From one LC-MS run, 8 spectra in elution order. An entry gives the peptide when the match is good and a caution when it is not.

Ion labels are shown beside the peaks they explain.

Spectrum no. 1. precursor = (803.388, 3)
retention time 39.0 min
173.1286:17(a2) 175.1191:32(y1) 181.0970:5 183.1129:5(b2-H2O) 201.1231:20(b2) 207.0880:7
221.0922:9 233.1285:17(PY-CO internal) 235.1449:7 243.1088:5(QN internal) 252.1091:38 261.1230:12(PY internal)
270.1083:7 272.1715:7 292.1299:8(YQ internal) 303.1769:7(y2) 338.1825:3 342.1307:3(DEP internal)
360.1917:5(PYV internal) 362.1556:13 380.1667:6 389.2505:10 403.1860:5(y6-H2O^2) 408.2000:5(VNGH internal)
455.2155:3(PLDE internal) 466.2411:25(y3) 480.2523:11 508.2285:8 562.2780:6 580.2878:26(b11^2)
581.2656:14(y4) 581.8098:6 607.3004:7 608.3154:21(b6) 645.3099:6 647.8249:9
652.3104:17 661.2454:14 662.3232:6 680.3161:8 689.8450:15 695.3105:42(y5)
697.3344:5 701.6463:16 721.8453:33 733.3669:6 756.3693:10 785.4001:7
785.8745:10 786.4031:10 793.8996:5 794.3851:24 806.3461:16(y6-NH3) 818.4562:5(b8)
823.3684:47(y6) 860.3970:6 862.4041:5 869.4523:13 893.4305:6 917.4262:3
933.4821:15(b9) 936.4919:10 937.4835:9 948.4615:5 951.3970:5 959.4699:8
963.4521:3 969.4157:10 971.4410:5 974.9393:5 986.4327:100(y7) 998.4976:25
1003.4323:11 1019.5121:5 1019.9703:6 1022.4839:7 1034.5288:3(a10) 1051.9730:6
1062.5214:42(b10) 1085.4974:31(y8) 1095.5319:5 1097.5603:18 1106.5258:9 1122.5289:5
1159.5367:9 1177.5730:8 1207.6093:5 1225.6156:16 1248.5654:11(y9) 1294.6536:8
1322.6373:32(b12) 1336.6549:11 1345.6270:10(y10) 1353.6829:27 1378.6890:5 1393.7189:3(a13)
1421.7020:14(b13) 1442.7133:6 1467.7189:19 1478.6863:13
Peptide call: VTVNGHPLDEPYVYQNDYQR via the M+1 peak
Probability correct: 99%
Calculated monoisotopic mass: 2406.1240 Da
Backbone bonds with an ion: 14 of 19
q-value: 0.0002
Taxon: Frankia alni

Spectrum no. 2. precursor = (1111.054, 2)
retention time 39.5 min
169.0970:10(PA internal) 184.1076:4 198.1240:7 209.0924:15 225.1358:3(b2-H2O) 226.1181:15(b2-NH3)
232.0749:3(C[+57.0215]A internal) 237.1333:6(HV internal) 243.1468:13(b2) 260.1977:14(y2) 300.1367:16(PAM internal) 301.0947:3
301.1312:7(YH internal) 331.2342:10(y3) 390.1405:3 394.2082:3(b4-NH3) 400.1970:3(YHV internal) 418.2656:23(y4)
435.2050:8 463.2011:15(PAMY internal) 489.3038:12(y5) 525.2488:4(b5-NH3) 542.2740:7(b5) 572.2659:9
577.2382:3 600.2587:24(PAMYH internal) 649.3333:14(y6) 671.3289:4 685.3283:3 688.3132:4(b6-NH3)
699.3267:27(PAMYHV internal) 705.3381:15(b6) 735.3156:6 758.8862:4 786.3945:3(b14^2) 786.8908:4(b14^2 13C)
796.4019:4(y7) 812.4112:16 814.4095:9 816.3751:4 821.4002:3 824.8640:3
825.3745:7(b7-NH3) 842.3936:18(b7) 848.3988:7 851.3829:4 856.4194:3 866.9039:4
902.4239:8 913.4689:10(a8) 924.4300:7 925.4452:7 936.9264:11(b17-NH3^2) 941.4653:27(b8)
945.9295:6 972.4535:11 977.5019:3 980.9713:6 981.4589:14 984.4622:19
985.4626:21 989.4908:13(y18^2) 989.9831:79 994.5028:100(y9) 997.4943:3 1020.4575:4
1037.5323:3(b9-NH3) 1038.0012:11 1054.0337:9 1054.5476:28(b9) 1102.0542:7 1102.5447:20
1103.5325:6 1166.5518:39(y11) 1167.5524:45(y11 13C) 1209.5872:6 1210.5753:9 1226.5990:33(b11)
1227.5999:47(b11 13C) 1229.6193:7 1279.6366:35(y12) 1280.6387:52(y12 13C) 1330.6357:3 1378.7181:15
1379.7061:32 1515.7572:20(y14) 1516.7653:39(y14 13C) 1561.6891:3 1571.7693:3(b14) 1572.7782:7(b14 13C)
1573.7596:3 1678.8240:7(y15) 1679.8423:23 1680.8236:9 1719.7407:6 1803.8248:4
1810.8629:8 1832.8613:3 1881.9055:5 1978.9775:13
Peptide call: NKPAMYHVIGDPTFC[+57.0215]ASAIK via the M+1 peak
Probability correct: 99%
Calculated monoisotopic mass: 2219.0867 Da
Backbone bonds with an ion: 13 of 19
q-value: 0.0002
Taxon: Frankia alni

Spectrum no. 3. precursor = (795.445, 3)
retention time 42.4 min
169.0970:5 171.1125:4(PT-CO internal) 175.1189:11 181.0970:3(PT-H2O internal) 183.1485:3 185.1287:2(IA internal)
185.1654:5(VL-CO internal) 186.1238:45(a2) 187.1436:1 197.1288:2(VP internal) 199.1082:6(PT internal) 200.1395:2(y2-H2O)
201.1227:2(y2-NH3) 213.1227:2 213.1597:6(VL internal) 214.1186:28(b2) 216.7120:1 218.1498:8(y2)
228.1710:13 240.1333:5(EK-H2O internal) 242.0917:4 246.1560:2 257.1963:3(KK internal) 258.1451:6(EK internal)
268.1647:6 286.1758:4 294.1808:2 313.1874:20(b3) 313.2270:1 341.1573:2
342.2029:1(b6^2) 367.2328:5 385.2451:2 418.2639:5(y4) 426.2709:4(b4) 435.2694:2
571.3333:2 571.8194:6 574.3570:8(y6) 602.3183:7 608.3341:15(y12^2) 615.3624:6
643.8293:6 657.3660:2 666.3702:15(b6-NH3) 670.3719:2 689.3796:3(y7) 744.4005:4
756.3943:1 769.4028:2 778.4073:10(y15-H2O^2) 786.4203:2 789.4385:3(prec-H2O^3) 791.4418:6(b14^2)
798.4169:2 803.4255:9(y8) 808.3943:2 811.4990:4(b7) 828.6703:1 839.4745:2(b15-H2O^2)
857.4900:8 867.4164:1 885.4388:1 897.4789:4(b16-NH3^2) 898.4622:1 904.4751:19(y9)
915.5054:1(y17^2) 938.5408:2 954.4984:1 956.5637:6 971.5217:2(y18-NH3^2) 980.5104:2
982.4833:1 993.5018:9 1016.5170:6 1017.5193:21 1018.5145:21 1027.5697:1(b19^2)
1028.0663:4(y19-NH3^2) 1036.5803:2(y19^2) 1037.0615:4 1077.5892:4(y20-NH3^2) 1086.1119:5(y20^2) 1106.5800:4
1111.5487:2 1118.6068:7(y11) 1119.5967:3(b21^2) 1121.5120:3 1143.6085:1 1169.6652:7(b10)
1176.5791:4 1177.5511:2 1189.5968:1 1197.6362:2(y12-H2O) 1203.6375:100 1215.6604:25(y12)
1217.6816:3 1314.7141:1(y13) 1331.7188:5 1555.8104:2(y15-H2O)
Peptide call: NVVLEKKW[+15.9949]GVPTITNDGVSIAK
Probability correct: 70%

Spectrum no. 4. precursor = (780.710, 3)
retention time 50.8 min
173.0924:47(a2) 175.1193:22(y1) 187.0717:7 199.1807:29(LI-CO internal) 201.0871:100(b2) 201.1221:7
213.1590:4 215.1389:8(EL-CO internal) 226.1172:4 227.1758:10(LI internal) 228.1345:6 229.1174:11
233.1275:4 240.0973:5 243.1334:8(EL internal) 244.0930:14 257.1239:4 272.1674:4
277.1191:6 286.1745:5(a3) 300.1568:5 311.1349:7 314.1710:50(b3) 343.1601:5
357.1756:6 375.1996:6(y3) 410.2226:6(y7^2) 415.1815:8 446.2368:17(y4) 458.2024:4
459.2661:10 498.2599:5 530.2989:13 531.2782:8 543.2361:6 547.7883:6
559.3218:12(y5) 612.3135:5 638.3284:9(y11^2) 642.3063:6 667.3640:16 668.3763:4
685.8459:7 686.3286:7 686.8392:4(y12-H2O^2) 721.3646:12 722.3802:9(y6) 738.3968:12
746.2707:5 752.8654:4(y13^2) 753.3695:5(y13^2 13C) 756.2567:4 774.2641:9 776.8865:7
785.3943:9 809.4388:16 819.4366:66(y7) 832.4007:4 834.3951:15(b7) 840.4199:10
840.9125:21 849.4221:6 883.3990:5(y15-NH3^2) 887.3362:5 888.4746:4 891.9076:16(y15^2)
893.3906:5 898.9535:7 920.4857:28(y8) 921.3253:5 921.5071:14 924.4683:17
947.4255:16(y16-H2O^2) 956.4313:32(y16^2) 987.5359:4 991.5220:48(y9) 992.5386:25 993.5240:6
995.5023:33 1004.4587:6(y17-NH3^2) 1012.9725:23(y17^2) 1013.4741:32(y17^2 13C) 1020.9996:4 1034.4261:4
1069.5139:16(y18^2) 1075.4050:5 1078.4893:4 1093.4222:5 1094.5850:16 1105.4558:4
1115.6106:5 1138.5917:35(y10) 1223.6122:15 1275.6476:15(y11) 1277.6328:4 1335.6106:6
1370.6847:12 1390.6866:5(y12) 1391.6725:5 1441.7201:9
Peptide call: AELIEDYNDHFATPYIAAER via the M+2 peak
Probability correct: 99%
Calculated monoisotopic mass: 2337.0913 Da
Backbone bonds with an ion: 16 of 19
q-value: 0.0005
Taxon: Frankia alni

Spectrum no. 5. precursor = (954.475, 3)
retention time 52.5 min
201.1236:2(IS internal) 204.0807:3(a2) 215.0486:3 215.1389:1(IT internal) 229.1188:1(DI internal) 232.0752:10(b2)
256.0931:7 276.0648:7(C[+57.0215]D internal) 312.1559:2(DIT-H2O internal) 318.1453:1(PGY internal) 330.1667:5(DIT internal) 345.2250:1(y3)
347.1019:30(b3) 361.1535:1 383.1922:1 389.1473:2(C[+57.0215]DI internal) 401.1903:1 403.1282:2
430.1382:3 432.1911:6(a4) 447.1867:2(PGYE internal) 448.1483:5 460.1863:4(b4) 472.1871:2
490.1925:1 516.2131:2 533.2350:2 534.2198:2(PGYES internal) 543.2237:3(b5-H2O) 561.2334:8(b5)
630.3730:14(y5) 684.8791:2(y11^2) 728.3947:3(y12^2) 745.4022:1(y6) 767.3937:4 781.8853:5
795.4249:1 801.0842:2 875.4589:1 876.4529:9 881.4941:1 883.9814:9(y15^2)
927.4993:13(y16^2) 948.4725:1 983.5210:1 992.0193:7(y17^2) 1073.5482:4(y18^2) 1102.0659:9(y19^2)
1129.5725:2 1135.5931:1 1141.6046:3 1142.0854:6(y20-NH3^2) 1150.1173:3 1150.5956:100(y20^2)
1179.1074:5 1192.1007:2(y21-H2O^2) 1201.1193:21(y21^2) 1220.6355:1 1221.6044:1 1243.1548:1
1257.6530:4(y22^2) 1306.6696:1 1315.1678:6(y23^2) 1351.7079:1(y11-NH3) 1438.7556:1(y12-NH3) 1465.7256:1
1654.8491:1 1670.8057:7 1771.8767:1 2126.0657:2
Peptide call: AC[+57.0215]DITPGYESPTISPLQREDWVAVR via the M+1 peak
Probability correct: 99%
Calculated monoisotopic mass: 2859.3861 Da
Backbone bonds with an ion: 14 of 24
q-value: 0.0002
Taxon: Frankia alni

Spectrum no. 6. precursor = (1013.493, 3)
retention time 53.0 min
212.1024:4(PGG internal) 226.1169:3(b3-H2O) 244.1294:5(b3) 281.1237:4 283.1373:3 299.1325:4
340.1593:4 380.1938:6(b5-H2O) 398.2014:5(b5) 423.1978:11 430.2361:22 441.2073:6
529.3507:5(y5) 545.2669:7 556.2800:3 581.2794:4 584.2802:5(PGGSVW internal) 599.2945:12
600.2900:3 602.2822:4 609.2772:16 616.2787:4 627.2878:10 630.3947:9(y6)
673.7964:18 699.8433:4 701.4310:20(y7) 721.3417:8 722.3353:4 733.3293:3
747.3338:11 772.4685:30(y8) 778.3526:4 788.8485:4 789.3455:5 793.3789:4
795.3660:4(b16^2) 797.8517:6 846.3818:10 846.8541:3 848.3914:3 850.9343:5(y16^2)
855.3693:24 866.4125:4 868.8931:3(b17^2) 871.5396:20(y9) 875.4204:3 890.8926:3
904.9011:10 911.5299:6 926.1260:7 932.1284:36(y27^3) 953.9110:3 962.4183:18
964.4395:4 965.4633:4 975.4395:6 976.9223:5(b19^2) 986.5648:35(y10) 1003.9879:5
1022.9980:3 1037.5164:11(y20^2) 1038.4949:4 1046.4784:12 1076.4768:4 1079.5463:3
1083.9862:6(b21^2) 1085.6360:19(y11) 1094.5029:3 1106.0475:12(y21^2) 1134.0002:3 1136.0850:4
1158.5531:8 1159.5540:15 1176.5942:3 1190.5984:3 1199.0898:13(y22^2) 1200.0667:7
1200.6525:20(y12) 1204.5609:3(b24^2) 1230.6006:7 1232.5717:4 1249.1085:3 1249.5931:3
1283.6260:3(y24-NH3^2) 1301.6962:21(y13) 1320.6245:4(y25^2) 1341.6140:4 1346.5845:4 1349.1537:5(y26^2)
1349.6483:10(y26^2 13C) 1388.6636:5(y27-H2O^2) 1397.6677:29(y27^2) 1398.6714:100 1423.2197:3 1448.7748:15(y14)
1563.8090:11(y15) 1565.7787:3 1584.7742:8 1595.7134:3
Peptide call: SGVPGGSVWHGQSTHDFTDVDVAATVAALR via the M+1 peak
Probability correct: 99%
Calculated monoisotopic mass: 3036.4690 Da
Backbone bonds with an ion: 18 of 29
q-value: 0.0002
Taxon: Frankia alni

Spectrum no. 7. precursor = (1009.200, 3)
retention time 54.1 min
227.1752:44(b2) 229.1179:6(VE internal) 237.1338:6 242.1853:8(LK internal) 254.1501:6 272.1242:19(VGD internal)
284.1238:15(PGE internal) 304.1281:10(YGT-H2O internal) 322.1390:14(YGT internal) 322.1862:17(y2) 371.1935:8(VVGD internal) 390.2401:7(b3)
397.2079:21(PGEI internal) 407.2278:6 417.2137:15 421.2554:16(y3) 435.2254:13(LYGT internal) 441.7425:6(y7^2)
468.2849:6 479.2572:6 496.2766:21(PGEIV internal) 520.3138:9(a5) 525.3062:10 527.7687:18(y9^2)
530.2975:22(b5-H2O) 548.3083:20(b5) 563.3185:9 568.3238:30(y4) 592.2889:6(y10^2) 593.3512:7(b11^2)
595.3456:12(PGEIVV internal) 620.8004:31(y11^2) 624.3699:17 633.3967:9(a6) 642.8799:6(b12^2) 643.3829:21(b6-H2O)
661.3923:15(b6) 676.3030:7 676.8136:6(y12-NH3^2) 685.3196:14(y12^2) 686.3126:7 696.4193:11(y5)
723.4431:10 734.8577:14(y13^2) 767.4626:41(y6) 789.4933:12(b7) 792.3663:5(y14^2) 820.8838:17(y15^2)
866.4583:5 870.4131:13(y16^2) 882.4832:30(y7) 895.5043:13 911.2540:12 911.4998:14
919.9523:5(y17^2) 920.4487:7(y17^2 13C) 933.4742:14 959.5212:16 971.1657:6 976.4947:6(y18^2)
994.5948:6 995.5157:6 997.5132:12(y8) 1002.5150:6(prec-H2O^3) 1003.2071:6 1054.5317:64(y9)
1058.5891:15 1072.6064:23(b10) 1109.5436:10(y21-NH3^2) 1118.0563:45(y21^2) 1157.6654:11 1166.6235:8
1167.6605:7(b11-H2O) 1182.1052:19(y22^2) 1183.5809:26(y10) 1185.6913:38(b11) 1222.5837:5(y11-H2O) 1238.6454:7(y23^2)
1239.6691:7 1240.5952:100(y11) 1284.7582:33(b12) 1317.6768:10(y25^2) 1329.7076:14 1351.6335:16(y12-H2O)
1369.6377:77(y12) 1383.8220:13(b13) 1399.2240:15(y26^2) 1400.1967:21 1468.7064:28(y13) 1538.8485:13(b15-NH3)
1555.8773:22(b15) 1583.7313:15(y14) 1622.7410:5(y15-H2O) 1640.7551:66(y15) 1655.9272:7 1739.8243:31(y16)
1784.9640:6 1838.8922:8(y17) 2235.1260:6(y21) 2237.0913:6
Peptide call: ILYGTLKPGEIVVGDVEGEGDDAKFVFR via the M+2 peak
Probability correct: 99%
Calculated monoisotopic mass: 3022.5652 Da
Backbone bonds with an ion: 22 of 27
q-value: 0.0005
Taxon: Frankia alni

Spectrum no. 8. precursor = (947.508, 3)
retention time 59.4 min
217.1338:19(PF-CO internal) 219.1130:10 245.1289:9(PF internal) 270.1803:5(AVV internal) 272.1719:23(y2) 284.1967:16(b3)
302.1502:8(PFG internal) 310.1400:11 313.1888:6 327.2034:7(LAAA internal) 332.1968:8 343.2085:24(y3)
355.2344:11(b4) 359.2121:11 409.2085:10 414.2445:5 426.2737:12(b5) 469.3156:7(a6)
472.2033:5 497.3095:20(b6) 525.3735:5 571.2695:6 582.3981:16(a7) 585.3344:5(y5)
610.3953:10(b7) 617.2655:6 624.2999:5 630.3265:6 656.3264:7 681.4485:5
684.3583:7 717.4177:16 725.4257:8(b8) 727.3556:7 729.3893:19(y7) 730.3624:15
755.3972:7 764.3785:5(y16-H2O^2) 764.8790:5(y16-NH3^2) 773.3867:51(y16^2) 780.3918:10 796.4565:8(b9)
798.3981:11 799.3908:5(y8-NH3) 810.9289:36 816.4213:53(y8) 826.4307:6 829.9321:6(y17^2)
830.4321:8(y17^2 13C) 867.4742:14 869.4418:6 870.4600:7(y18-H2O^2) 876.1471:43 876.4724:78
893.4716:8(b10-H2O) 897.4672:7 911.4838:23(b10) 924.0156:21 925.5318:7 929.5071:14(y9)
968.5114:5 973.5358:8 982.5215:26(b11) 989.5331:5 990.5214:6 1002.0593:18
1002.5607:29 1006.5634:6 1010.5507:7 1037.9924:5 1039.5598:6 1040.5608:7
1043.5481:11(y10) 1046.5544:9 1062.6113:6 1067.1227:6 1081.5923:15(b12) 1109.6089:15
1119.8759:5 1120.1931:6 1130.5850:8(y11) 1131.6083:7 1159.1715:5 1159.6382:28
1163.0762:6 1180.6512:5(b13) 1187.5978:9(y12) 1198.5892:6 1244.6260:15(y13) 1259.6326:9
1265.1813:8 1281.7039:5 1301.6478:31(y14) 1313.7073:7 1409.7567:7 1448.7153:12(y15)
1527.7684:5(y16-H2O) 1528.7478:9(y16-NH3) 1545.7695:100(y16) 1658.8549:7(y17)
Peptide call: AVLAAALDADAVVIPFGGGSNISGSLEAPR via the M+2 peak
Probability correct: 99%
Calculated monoisotopic mass: 2837.4923 Da
Backbone bonds with an ion: 24 of 29
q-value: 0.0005
Taxon: Frankia alni

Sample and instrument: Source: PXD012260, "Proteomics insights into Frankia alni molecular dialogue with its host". Species sampled: Frankia alni ACN14a. Sample conditions: strain: ACN14a. Proteins were subjected to digestion with trypsin. The instrument in this experiment was Q Exactive.